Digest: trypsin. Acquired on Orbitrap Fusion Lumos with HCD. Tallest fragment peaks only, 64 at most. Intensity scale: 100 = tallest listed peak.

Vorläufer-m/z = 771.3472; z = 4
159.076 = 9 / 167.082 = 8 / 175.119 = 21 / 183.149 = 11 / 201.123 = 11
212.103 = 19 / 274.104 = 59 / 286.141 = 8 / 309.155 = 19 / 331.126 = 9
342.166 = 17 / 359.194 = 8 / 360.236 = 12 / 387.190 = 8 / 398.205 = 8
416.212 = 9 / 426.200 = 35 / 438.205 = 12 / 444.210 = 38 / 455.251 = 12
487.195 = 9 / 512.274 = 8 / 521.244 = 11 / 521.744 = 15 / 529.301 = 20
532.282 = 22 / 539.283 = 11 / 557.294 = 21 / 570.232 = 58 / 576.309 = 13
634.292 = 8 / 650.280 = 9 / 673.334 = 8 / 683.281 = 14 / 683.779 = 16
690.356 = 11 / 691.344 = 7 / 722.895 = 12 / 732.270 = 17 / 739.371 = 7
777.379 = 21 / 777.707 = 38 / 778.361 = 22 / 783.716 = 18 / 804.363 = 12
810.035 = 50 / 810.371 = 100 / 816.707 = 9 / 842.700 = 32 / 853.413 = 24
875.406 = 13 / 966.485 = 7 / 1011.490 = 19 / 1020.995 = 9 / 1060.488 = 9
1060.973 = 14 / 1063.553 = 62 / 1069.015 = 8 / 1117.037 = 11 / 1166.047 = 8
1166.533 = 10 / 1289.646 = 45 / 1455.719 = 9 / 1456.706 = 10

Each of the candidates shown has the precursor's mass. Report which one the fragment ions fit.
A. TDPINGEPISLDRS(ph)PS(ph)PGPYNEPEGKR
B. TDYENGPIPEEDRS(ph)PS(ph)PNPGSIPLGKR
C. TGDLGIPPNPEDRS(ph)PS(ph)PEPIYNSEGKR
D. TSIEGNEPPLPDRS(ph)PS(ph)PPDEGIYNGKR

(C)

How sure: secure, 99%
Fragment assignments: b2 at 159.08 | y1 at 175.12 | b3 at 274.10 | int. GDL at 286.14 | int. PPN at 309.16 | int. NSE at 331.13 | a4 at 359.19 | y3 at 360.24 | b4 at 387.19 | y10+++ at 398.21 | a5 at 416.21 | b5-H2O at 426.20 | b5 at 444.21 | a6 at 529.30 | y9++ at 532.28 | b6-H2O at 539.28 | b6 at 557.29 | y5 at 576.31 | int. PPNPED at 650.28 | y6-NH3 at 673.33 | y6 at 690.36 | y21+++ at 842.70 | y7 at 853.41 | y18-H3PO4++ at 1060.49 | y9 at 1063.55 | y11 at 1289.65 | y13-H3PO4 at 1455.72